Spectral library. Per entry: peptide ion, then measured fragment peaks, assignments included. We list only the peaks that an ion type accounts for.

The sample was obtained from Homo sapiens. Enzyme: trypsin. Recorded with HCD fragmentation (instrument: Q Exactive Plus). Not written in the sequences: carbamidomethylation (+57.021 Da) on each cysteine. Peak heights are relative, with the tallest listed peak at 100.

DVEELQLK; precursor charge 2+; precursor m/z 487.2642
101.071 3 imm(Q)
102.055 9 imm(E)
129.102 21 y1-H2O
130.086 13 y1-NH3
147.113 18 y1
187.108 100 a2
215.103 14 b2
260.196 12 y2
353.183 3 internal-ELQ-H2O
354.165 7 internal-EEL-H2O
370.244 5 y3-H2O
371.190 5 internal-ELQ
371.230 7 y3-NH3
372.177 4 internal-EEL
388.255 5 y3
500.234 4 internal-EELQ
501.339 9 y4
630.379 8 y5
741.415 8 y6-H2O
759.424 25 y6
Estimated probability: 99%

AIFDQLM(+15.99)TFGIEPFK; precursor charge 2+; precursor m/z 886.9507
101.071 23 imm(Q)
102.055 9 imm(E)
104.053 9 imm(M)
120.081 100 imm(F)
129.102 31 y1-H2O
130.086 20 y1-NH3
147.113 35 y1
157.134 44 a2
185.128 28 b2
294.182 17 y2
391.159 14 internal-FDQ
391.234 54 y3
502.267 27 y4-H2O
520.273 16 y4
690.380 14 y6
938.489 22 y8
1085.521 14 y9
1134.611 10 y10-CH4SO
Estimated probability: 99%

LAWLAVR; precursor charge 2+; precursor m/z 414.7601
157.133 57 a2
158.093 9 y1-NH3
159.092 100 imm(W)
175.119 54 y1
185.129 29 b2
257.163 7 y2-NH3
274.187 8 y2
314.185 17 y5-NH3^2
328.197 5 y3-NH3
345.225 44 y3
371.206 13 b3
458.308 79 y4
644.387 89 y5
715.424 46 y6
Estimated probability: 99%